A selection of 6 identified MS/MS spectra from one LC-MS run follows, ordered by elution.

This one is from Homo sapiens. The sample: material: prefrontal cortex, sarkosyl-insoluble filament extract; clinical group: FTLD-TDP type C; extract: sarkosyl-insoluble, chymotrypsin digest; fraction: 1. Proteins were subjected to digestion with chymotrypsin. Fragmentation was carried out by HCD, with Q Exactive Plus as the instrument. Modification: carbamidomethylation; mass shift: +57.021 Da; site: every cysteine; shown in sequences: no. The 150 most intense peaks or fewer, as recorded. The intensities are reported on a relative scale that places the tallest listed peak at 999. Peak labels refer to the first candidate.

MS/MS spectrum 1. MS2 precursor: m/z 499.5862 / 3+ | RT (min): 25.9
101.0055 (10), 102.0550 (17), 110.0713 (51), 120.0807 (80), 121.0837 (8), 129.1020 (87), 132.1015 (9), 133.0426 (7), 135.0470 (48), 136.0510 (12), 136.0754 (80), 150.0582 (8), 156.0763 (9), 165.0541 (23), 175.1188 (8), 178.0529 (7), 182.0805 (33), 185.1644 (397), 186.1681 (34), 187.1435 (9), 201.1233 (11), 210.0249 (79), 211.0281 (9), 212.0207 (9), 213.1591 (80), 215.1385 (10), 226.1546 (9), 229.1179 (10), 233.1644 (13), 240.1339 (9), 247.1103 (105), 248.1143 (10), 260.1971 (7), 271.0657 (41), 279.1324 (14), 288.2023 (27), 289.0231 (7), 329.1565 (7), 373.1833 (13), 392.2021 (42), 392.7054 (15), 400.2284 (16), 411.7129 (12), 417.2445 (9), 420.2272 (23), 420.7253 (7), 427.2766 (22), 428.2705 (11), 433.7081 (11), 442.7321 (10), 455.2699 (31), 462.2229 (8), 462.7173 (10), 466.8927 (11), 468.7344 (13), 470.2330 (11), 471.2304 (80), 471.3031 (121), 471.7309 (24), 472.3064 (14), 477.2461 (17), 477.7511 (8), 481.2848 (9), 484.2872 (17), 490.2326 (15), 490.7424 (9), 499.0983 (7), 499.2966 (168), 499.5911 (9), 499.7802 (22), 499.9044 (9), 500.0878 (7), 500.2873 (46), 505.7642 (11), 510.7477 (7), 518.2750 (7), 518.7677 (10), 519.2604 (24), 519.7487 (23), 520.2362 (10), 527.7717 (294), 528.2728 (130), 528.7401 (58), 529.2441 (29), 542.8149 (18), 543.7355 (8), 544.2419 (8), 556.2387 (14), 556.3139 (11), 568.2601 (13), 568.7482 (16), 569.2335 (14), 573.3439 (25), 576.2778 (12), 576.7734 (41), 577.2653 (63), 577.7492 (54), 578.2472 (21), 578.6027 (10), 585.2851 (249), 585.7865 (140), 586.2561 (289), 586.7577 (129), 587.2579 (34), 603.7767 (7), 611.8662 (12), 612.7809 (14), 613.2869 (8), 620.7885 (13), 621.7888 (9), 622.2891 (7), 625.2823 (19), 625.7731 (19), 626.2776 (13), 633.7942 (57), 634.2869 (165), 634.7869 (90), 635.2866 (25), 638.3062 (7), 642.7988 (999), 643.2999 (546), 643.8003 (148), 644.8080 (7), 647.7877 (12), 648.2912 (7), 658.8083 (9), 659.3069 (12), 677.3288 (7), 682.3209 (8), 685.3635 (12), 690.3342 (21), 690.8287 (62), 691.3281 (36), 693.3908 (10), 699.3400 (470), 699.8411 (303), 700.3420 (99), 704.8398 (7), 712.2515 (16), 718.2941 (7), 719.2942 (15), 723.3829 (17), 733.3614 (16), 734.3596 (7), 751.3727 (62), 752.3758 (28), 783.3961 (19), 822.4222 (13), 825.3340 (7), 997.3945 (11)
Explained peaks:
E immonium 102.0550
H immonium 110.0713
y1 132.1015
a2 185.1644
a2 iso1 186.1681
int. LD-CO 201.1233
b2 213.1591
int. LD 229.1179
y2 288.2023
y6-NH3^2+ 411.7129
y3 417.2445
y6^2+ 420.2272
y6^2+ iso1 420.7253
y7-NH3^2+ 468.7344
y7^2+ 477.2461
y7^2+ iso1 477.7511
y8-H2O^2+ 518.7677
y8-NH3^2+ 519.2604
y8^2+ 527.7717
y8^2+ iso1 528.2728
y4-NH3 556.3139
y4 573.3439
y9-H2O^2+ 576.2778
y9-NH3^2+ 576.7734
y9^2+ 585.2851
y9^2+ iso1 585.7865
y10-H2O^2+ 633.7942
y10-NH3^2+ 634.2869
y10-NH3^2+ iso1 634.7869
y10-NH3^2+ iso2 635.2866
y10^2+ 642.7988
y10^2+ iso1 643.2999
y10^2+ iso2 643.8003
y5-NH3 685.3635
y11-H2O^2+ 690.3342
y11-NH3^2+ 690.8287
y11-NH3^2+ iso1 691.3281
y11^2+ 699.3400
y11^2+ iso1 699.8411
y11^2+ iso2 700.3420
y6-NH3 822.4222
Putative IDs: {"VLDDTNHERERL": "99%"}
Modifications: none

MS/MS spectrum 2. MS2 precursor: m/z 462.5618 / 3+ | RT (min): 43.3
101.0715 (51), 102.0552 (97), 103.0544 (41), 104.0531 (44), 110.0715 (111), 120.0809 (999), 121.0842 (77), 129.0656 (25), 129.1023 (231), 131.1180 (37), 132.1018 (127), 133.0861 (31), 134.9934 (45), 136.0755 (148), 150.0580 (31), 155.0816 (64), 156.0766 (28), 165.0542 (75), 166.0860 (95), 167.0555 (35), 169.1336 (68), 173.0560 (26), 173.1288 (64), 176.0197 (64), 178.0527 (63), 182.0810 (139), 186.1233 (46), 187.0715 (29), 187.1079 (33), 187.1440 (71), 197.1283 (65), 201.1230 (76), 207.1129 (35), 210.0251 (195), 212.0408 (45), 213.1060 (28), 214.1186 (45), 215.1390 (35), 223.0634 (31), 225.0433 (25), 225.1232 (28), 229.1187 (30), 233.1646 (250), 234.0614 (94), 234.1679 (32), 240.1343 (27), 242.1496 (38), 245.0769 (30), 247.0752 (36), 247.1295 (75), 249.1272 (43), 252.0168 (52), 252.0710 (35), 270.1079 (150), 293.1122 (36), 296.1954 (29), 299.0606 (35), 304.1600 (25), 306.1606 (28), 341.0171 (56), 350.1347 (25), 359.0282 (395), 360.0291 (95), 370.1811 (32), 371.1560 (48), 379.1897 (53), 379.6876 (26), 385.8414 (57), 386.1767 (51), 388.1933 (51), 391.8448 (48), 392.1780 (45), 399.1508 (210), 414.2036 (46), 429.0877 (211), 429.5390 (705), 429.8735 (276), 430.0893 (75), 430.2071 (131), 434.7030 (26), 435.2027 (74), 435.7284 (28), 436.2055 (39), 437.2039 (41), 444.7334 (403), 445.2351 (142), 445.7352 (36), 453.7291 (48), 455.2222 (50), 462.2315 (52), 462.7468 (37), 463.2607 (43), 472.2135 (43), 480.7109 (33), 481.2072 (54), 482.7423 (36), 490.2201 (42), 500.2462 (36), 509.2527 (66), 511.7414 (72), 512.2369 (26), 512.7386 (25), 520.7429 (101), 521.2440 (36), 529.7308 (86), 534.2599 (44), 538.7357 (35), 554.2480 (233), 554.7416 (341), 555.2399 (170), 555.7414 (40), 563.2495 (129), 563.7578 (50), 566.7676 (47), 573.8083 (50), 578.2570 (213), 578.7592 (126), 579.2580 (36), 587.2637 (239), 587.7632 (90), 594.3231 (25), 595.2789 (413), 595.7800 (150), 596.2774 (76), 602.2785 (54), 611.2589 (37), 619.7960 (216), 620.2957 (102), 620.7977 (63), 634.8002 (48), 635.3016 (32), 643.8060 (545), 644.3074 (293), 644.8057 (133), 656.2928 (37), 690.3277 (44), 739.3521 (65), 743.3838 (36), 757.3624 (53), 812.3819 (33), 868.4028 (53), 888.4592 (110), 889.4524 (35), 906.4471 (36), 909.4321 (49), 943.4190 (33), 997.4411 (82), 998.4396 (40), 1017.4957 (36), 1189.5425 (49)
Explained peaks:
E immonium 102.0552
M immonium 104.0531
y1 132.1018
a2 169.1336
b2 197.1283
y2-H2O 229.1187
y2 247.1295
int. PGD 270.1079
int. PGDE 399.1508
y11^3+ 429.5390
y11^3+ iso1 429.8735
y11^3+ iso2 430.2071
y7-H2O^2+ 435.7284
y7^2+ 444.7334
y7^2+ iso1 445.2351
y7^2+ iso2 445.7352
y8-H2O^2+ 500.2462
y8^2+ 509.2527
y9^2+ 566.7676
y11-H2O^2+ 634.8002
y11-H2O^2+ iso1 635.3016
y11^2+ 643.8060
y11^2+ iso1 644.3074
y11^2+ iso2 644.8057
int. PREKMD 757.3624
y7 888.4592
y8 1017.4957
y10 1189.5425
Putative IDs: {"VPGDEPREKMDL": "99%"}
Modifications: none

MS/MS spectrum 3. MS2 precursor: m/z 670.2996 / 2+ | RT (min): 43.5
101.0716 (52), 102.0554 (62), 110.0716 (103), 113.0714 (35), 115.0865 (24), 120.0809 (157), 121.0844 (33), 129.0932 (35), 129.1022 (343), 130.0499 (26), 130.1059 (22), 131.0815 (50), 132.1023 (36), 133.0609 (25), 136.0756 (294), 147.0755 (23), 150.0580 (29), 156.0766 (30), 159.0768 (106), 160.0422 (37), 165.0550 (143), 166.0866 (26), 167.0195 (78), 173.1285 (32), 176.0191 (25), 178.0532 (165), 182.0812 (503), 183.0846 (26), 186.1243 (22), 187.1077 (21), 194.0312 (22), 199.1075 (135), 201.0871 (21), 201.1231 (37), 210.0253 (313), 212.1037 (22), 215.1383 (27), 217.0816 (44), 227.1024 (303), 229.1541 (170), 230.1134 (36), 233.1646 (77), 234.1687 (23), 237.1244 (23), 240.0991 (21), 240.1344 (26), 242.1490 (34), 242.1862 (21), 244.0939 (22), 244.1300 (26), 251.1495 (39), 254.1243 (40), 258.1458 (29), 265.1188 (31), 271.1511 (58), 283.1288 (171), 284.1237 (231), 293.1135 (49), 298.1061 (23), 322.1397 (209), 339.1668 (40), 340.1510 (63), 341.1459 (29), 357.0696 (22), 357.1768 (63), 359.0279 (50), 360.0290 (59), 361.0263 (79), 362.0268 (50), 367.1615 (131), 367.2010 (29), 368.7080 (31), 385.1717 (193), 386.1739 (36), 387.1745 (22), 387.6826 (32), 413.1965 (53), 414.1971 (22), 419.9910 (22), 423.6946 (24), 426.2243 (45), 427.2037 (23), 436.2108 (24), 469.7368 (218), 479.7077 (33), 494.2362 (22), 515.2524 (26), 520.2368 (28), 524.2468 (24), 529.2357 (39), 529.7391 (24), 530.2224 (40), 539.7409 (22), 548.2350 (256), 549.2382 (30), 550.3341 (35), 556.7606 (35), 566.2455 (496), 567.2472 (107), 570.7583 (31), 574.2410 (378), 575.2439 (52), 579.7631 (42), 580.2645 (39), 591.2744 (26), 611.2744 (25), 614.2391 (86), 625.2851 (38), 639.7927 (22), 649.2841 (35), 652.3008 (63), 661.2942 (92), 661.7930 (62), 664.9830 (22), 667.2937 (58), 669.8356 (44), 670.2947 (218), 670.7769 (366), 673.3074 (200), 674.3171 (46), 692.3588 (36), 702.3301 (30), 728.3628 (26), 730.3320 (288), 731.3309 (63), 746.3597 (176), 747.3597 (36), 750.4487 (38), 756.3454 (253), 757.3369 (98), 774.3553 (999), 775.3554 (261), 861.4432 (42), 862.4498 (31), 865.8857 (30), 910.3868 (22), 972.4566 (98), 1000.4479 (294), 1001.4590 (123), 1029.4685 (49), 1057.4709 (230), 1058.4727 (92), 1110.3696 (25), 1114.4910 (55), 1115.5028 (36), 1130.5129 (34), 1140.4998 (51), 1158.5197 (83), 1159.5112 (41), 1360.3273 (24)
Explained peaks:
E immonium 102.0554
int. GT-CO 131.0815
Y immonium 136.0756
int. GT 159.0768
int. VT-CO 173.1285
y1 182.0812
y1 iso1 183.0846
int. TP 199.1075
int. VT 201.1231
int. PE 227.1024
b2-NH3 254.1243
y2-H2O 265.1188
b2 271.1511
y2 283.1288
int. PEG 284.1237
y3-H2O 322.1397
y3 340.1510
int. TPEG 385.1717
int. TPEG iso1 386.1739
b7^2+ 387.6826
b8-H2O^2+ 427.2037
b8^2+ 436.2108
b10-H2O^2+ 520.2368
b10^2+ 529.2357
b10^2+ iso1 529.7391
y5-H2O 548.2350
y5-H2O iso1 549.2382
y5 566.2455
y5 iso1 567.2472
b11-H2O^2+ 570.7583
b5 574.2410
b5 iso1 575.2439
b11^2+ 579.7631
b11^2+ iso1 580.2645
y6-H2O 649.2841
precursor-H2O^2+ 661.2942
precursor-H2O^2+ iso1 661.7930
y6 667.2937
b6 673.3074
b6 iso1 674.3171
a7 746.3597
a7 iso1 747.3597
b7-H2O 756.3454
b7 774.3553
b7 iso1 775.3554
a9 972.4566
b9 1000.4479
b9 iso1 1001.4590
b10 1057.4709
b10 iso1 1058.4727
b11-H2O 1140.4998
b11 1158.5197
Putative IDs: {"NRMGDVTPEGTY": "99%"}
Modifications: none

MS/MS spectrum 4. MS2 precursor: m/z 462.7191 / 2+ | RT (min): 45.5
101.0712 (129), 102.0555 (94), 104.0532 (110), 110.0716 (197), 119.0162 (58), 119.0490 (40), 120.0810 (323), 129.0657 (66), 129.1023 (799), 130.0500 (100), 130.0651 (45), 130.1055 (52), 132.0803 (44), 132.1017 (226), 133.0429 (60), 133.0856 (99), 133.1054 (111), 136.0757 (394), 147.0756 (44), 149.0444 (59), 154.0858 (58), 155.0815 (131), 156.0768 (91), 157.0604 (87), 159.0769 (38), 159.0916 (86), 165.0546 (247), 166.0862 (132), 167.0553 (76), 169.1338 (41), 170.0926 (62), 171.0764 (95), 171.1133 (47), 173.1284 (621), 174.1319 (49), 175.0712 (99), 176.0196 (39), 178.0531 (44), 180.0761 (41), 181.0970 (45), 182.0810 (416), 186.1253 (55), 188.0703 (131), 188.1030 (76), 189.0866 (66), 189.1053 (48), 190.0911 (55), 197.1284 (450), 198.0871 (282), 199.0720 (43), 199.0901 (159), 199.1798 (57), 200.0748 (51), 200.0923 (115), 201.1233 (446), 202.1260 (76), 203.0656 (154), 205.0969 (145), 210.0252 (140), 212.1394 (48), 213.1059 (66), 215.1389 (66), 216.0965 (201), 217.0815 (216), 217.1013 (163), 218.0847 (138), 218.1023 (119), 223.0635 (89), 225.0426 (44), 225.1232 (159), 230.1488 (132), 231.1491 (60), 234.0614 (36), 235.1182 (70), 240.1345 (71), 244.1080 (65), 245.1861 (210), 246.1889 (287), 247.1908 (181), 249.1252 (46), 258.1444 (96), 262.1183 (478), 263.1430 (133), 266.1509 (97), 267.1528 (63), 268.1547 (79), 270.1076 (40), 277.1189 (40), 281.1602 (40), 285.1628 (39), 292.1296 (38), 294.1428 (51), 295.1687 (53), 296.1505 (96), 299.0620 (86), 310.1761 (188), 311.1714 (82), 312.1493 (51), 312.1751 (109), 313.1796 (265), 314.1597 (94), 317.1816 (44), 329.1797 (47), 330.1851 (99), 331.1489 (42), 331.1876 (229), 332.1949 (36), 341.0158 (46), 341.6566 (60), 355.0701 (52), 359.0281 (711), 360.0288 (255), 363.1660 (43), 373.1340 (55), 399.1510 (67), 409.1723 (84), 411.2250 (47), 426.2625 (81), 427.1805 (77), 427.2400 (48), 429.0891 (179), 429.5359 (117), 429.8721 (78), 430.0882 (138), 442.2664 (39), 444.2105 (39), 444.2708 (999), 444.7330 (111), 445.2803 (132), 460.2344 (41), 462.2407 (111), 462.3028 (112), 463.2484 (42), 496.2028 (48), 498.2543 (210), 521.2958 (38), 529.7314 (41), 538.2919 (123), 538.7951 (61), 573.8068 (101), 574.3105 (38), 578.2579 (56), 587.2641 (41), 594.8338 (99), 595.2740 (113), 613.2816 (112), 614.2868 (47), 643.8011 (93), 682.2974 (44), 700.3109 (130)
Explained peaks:
Q immonium 101.0712
Y immonium 136.0757
y1 182.0810
a2 197.1284
b2 225.1232
b3-H2O 294.1428
y2 310.1761
y6-H2O^2+ 341.6566
b4-H2O 409.1723
y3 411.2250
b4 427.1805
b5-H2O 496.2028
y4 498.2543
y5-H2O 595.2740
y5 613.2816
y5 iso1 614.2868
y6-H2O 682.2974
y6 700.3109
Putative IDs: {"(pyro)-QLSDSTKY": "99%"}
Modifications: cyclisation to pyroglutamate on the N-terminus

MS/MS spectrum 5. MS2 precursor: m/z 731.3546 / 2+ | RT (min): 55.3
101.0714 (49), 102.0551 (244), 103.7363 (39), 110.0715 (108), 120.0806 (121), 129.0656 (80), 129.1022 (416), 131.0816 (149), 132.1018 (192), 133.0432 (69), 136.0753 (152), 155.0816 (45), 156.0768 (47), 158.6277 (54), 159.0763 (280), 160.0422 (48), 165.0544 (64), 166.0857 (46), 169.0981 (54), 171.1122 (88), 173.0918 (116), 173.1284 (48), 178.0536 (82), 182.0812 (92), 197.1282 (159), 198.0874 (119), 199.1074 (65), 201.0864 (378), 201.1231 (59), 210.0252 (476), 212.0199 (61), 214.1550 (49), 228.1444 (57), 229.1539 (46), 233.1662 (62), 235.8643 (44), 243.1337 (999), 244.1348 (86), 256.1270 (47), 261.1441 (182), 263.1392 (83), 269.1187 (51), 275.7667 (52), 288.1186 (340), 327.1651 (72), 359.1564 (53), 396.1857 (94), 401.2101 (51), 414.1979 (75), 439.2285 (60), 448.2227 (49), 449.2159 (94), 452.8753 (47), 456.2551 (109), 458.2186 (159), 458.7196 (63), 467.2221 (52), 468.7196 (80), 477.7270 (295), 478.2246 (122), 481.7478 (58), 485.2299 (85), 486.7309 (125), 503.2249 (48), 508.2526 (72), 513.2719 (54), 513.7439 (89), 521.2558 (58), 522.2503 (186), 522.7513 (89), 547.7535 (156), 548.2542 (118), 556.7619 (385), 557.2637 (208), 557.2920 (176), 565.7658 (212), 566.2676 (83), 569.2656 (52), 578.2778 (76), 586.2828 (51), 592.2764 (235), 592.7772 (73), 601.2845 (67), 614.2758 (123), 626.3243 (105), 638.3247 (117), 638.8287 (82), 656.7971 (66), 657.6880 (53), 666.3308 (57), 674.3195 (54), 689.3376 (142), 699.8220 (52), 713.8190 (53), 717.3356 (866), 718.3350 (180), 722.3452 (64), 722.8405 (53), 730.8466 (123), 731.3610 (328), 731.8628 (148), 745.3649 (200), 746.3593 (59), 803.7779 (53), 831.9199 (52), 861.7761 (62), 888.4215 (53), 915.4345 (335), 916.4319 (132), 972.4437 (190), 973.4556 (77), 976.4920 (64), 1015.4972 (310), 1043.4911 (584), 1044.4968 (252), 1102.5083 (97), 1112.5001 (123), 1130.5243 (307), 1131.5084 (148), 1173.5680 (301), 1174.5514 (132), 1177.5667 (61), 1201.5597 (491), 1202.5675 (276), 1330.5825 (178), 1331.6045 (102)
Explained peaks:
int. GA-CO 101.0714
E immonium 102.0551
int. GA 129.0656
int. TG-CO 131.0816
y1 132.1018
C(cam) immonium 133.0432
int. TG 159.0763
int. PT-CO 171.1122
int. AE-CO 173.0918
int. PT 199.1074
int. AE 201.0864
b2 228.1444
y2-H2O 243.1337
y2-H2O iso1 244.1348
int. PTG 256.1270
y2 261.1441
int. SAE 288.1186
int. PTGA 327.1651
int. ASAE 359.1564
int. PTGAS 414.1979
b4-NH3 439.2285
b8-H2O^2+ 449.2159
b4 456.2551
b8^2+ 458.2186
b8^2+ iso1 458.7196
b9-H2O^2+ 477.7270
b9-H2O^2+ iso1 478.2246
b9^2+ 486.7309
b10^2+ 522.2503
b10^2+ iso1 522.7513
b11-H2O^2+ 556.7619
b11-H2O^2+ iso1 557.2637
b11^2+ 565.7658
b11^2+ iso1 566.2676
b12-H2O^2+ 592.2764
b12-H2O^2+ iso1 592.7772
b12^2+ 601.2845
b13-H2O^2+ 656.7971
a6 689.3376
b6 717.3356
b6 iso1 718.3350
precursor-H2O^2+ 722.3452
precursor-H2O^2+ iso1 722.8405
y8 745.3649
b8 915.4345
b8 iso1 916.4319
a10 1015.4972
b10 1043.4911
b10 iso1 1044.4968
b11 1130.5243
a12 1173.5680
b12 1201.5597
b12 iso1 1202.5675
Putative IDs: {"ARDLTCPTGASAEL": "99%"}
Modifications: only the fixed ones

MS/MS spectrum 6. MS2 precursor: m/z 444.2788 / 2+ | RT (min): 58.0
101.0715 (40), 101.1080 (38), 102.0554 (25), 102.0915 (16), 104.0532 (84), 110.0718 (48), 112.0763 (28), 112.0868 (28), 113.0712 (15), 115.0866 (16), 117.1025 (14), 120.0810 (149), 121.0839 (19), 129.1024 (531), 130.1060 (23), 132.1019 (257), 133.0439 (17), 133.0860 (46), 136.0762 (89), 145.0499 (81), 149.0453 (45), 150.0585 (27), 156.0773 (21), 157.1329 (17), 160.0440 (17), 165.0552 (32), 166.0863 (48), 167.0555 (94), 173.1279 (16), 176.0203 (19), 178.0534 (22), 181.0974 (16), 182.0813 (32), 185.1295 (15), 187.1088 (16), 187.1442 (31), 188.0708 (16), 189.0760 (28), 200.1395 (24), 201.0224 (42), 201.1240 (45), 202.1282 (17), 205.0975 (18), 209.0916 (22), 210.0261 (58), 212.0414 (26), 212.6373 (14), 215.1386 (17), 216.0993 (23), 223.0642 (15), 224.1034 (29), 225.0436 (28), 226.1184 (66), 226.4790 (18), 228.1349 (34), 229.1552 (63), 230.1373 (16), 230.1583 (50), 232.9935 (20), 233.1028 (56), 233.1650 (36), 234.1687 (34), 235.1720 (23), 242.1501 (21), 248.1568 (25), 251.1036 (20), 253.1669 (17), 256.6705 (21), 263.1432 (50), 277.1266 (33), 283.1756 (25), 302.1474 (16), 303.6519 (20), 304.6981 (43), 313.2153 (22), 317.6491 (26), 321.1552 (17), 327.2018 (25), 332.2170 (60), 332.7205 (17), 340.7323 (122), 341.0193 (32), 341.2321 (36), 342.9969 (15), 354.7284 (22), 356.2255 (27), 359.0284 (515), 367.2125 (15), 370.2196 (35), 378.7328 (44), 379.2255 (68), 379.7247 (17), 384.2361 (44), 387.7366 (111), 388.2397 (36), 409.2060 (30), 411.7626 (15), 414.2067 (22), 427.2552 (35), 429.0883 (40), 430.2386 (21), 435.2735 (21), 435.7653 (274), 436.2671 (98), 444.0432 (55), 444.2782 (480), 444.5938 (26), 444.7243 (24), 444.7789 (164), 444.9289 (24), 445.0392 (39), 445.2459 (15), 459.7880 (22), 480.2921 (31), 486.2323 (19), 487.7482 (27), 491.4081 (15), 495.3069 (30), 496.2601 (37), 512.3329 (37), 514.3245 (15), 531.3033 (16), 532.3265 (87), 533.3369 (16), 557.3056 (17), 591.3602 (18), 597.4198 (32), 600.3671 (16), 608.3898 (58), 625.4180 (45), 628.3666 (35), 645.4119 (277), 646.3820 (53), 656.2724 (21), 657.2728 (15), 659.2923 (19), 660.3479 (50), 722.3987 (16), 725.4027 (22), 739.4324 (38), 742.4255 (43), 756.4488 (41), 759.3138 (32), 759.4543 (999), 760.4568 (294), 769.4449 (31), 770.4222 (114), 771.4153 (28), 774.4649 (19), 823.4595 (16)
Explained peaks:
a1 101.1080
M immonium 104.0532
R-NH3 immonium 112.0868
y1 132.1019
int. NL-CO 200.1395
b2-NH3 226.1184
int. NL 228.1349
b4-NH3^2+ 248.1568
b4^2+ 256.6705
y2 263.1432
b5-NH3^2+ 304.6981
b5^2+ 313.2153
b3 356.2255
b6-NH3^2+ 370.2196
b6^2+ 378.7328
int. NLR 384.2361
precursor-H2O^2+ 435.2735
precursor-NH3^2+ 435.7653
precursor-NH3^2+ iso1 436.2671
precursor^2+ 444.2782
precursor^2+ iso1 444.7789
b4-NH3 495.3069
b4 512.3329
y4 532.3265
a5 597.4198
b5-NH3 608.3898
b5 625.4180
y5 645.4119
b6-NH3 739.4324
y6-NH3 742.4255
b6 756.4488
y6 759.4543
y6 iso1 760.4568
Putative IDs: {"KNLRIML": "99%"}
Modifications: none